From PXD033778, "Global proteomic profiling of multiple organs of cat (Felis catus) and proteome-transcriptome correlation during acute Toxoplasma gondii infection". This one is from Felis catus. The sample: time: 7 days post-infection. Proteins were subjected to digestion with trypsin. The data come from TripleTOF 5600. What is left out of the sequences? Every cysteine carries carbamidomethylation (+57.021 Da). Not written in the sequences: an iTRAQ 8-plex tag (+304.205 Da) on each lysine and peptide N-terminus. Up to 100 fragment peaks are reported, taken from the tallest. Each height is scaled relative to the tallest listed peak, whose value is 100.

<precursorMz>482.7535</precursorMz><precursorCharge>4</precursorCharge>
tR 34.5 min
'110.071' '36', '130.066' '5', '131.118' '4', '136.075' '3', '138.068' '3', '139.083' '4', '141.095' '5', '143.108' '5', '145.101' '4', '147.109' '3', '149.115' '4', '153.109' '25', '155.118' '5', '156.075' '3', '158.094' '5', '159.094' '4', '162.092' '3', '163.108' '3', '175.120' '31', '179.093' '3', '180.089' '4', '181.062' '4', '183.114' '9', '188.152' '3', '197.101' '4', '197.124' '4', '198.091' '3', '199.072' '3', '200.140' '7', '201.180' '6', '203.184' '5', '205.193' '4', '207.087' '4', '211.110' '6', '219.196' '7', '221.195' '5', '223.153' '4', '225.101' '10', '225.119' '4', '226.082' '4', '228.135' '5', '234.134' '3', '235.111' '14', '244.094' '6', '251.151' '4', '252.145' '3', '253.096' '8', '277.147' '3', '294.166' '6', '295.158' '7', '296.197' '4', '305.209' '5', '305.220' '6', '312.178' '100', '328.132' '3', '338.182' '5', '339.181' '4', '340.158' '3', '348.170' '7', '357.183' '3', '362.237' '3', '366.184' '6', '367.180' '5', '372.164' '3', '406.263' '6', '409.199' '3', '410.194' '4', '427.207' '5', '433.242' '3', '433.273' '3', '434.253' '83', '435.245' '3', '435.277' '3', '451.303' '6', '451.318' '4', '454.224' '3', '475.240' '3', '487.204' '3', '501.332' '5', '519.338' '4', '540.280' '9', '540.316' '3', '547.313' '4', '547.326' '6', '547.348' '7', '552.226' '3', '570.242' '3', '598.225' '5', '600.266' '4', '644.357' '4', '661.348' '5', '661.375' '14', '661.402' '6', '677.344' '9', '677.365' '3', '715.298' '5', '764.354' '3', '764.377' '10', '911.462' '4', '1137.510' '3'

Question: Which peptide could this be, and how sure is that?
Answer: ELNLQDFSHLDHR [confident]

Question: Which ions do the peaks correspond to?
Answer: {"175.120": "y(1)", "312.178": "y(2)", "427.207": "y(3)", "540.280": "y(4)", "677.344": "y(5)", "339.181": "y(5)^2", "764.377": "y(6)", "911.462": "y(7)", "434.253": "b(1)", "547.348": "b(2)", "661.375": "b(3)", "158.094": "y(1)-NH3", "294.166": "y(2)-H2O", "409.199": "y(3)-H2O", "1137.510": "y(9)-NH3", "644.357": "b(3)-NH3", "406.263": "a(1)", "519.338": "a(2)", "197.101": "internal-SH-CO", "200.140": "internal-LN-CO", "207.087": "internal-SH-H2O", "225.101": "internal-SH", "228.135": "internal-LN", "244.094": "internal-QD", "251.151": "internal-HL", "253.096": "internal-DH", "338.182": "internal-SHL", "110.071": "immonium H"}

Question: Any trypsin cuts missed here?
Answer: No.

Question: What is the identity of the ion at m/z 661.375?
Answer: Peak m/z 661.375 -> b(3): the first 3 residues (ELN), charge 1+.

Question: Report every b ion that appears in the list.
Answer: b1, b2 and b3.